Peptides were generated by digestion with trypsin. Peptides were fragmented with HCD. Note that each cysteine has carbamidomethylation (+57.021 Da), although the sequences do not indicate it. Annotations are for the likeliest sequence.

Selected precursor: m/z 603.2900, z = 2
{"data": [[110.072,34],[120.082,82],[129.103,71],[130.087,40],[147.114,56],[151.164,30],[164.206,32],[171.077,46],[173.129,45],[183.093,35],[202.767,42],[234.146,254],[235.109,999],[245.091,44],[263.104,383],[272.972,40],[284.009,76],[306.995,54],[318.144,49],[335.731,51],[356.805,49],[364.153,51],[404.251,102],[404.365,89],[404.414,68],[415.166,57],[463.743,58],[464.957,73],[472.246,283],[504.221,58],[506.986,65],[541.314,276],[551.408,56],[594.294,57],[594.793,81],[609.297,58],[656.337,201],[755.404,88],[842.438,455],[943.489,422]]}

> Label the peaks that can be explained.
y1 +K = 147.114 | y2 +S = 234.146 | y4 +GI = 404.251 | y5 +H = 541.314 | y6 +D = 656.337 | y7 +V = 755.404 | y8 +S = 842.438 | y9 +T = 943.489 | y9++ = 472.246 | b2 +N(deam)F = 263.104 | b3 +T = 364.153 | y1-H2O = 129.103 | y1-NH3 = 130.087 | y9-NH3++ = 463.743 | b2-H2O = 245.091 | a2 = 235.109 | precursor-H2O++ = 594.294 | precursor-NH3++ = 594.793 | imm. H = 110.072 | imm. F = 120.082

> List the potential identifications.
N(deam)FTSVDHGISK (very likely)

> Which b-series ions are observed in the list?
b2 and b3.

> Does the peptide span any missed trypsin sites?
None were missed.

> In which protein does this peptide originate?
Synaptonemal complex protein 1 (SYCP1, Q15431), residues 823 to 833.